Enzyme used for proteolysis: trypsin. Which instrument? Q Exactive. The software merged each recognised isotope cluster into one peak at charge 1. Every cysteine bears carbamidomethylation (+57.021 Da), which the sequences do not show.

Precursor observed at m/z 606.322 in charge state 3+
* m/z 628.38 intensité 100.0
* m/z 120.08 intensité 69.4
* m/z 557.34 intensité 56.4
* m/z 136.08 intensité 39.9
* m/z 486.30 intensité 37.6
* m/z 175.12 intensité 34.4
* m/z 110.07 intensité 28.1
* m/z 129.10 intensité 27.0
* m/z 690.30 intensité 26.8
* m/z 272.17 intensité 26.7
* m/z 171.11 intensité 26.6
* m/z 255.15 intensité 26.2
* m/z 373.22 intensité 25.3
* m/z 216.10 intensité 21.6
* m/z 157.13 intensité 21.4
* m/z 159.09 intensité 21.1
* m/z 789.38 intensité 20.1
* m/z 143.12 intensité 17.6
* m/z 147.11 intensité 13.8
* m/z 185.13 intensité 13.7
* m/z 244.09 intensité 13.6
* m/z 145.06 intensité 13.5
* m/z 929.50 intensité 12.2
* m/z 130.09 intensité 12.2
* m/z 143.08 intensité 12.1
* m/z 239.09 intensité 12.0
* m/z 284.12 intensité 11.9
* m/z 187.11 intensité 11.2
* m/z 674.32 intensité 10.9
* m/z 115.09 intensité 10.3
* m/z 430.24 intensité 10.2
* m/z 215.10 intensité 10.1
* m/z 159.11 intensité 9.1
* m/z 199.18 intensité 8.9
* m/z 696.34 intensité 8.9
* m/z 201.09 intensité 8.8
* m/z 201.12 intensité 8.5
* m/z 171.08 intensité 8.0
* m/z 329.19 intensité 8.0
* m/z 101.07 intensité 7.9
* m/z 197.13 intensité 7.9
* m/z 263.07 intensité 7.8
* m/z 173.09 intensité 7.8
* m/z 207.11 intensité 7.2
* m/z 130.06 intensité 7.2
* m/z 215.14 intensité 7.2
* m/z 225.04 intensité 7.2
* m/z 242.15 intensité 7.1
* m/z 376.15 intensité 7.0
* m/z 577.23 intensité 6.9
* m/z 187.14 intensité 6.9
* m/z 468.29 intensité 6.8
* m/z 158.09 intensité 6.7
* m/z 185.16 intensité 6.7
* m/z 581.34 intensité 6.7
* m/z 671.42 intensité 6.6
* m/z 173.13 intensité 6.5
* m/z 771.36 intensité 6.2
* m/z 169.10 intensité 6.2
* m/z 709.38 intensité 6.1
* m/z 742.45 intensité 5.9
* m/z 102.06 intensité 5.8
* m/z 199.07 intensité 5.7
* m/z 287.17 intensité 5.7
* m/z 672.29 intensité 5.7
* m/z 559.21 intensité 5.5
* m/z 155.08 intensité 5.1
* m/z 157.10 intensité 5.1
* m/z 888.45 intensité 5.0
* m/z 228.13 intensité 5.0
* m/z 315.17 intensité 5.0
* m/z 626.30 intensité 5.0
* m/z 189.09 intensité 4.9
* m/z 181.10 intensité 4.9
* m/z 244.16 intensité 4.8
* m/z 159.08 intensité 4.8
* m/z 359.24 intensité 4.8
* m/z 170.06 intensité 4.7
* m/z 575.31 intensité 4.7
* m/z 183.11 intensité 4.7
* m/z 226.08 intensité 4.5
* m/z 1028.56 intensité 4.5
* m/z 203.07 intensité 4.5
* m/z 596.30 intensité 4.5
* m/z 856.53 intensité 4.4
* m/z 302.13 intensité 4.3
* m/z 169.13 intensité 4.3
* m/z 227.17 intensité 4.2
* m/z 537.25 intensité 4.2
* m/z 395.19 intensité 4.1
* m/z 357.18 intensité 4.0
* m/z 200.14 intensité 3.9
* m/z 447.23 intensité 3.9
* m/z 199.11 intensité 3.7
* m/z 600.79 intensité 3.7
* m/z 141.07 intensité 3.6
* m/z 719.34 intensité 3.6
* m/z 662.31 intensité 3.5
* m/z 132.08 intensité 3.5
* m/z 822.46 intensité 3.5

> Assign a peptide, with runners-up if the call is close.
SGAVDM(ox)IVVDSVAALTPR [0.99]

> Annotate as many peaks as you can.
b2 = 145.06 | y1-17 = 158.09 | y1 = 175.12 | b3 = 216.10 | internal-GAV = 228.13 | internal-VAA = 242.15 | y2-17 = 255.15 | y2 = 272.17 | internal-VDS-18 = 284.12 | a4 = 287.17 | internal-VDS = 302.13 | b4 = 315.17 | y3 = 373.22 | internal-DM(ox)I = 376.15 | y4-18 = 468.29 | y4 = 486.30 | y5 = 557.34 | b6-18 = 559.21 | b6 = 577.23 | y6 = 628.38 | b7-18 = 672.29 | b7 = 690.30 | b8 = 789.38 | b9 = 888.45 | y9 = 929.50 | y10 = 1028.56

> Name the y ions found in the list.
y1, y2, y3, y4, y5, y6, y9 and y10.

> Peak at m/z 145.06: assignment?
You are looking at b2 at m/z 145.06, which corresponds to the first 2 residues (SG), charge 1+.

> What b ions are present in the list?
b2, b3, b4, b6, b7, b8 and b9.